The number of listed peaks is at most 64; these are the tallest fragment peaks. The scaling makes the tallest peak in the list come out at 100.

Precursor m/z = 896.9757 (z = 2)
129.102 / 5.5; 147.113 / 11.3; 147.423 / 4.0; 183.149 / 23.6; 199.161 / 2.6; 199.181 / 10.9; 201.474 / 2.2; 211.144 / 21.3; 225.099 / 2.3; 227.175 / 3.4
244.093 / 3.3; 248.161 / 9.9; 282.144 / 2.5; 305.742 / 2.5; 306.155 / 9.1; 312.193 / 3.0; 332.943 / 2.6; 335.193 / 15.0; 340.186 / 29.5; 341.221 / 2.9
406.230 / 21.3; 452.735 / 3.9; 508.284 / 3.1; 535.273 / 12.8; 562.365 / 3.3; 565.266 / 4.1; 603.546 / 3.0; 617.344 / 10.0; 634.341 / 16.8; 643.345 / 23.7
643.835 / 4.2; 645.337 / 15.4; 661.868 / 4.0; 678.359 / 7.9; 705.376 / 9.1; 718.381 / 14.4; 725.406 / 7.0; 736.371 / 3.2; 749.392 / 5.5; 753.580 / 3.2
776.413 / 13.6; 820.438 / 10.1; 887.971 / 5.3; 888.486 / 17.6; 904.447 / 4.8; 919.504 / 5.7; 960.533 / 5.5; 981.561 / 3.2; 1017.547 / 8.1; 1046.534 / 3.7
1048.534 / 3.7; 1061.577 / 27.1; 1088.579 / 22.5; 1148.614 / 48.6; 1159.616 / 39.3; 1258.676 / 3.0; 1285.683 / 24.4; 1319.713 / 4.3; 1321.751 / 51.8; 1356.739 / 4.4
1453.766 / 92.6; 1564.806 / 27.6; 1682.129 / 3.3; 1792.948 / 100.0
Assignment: PLEPAHSTAIAAVEASTK
ID confidence: 0.80
Other contenders: PIEPAHSTAIAAVEASTK - 0.20
The sequence fits with Ile and with Leu.
Observed mass: 1791.937 Da
Fragment ions under the best match:
y1-H2O	129.102
y1	147.113
a2	183.149
b2	211.144
int(HS)	225.099
y2	248.161
int(PAH)	306.155
a3	312.193
y3	335.193
b3	340.186
y4	406.230
b9++	452.735
b5	508.284
y5	535.273
a6	617.344
y6	634.341
y13++	643.345
b6	645.337
y7	705.376
y15-H2O++	718.381
y8	776.413
parent-H2O++	887.971
b9	904.447
y10	960.533
b10	1017.547
y11	1061.577
b11	1088.579
y12	1148.614
b12	1159.616
b13	1258.676
y13	1285.683
y15	1453.766
y16-H2O	1564.806
parent	1792.948

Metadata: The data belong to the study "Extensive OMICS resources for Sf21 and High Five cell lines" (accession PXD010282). The study's record names Spodoptera frugiperda and Trichoplusia ni. Experimental condition: strain: High Five; material: cells; extract: tryptic peptides, high pH reversed-phase prefractionated; method: MaxQuant Andromeda peak list, HCD FTMS. Digested with trypsin. Peaks come from MaxQuant's processed lists, in which most multiply charged fragments are given as 1+.